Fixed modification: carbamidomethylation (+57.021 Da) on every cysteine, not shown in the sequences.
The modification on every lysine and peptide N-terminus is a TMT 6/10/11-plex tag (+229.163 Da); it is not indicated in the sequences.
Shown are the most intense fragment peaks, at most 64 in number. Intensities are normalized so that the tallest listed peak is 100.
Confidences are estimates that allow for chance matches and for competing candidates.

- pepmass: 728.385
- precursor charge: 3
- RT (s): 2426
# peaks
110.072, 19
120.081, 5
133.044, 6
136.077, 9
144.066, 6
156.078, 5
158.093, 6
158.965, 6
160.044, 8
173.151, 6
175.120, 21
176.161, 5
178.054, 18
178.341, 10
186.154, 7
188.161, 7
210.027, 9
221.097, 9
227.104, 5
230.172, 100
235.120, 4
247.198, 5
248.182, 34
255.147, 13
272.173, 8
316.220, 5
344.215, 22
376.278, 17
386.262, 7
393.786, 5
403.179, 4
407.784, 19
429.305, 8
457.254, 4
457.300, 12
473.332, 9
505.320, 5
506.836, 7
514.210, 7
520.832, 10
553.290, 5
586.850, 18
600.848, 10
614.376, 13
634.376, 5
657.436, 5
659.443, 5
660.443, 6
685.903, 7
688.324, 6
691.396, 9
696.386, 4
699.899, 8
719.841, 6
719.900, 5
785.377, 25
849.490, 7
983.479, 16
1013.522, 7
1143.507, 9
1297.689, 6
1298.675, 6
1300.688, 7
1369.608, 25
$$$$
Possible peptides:
1. NIKPECPTPACGQPR, high, 99%
Mods: only the fixed ones
Molecular formula: C87[13C]8H157N25[15N]2O27S2
Calculated mass: 2182.1393 Da
From protein: Chordin (CHRD, Q9H2X0)
Location: 101-115
Species: Homo sapiens
Ions assigned: 175.120 y1; 272.173 y2; 457.254 y4; 688.324 y6; 785.377 y7; 983.479 y9; 1143.507 y10; 1369.608 y12; 344.215 b1; 457.300 b2; 407.784 b3 2+; 520.832 b5 2+; 600.848 b6 2+; 699.899 b8 2+; 158.093 y1-NH3; 255.147 y2-NH3; 316.220 a1; 429.305 a2; 514.210 internal-PACGQ; 133.044 imm C(cam); 230.172 cleaved tag

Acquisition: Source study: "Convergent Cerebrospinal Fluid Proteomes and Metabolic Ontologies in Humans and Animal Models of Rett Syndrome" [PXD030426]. The study's record names Homo sapiens and Rattus norvegicus. Tissue lysed in 8 M urea Tris buffer with protease and phosphatase inhibitors, trypsin digested overnight, TMT labelled and pooled; analysed on Orbitrap Fusion Lumos. The digesting enzyme was trypsin. Acquisition: HCD on Orbitrap Fusion Lumos.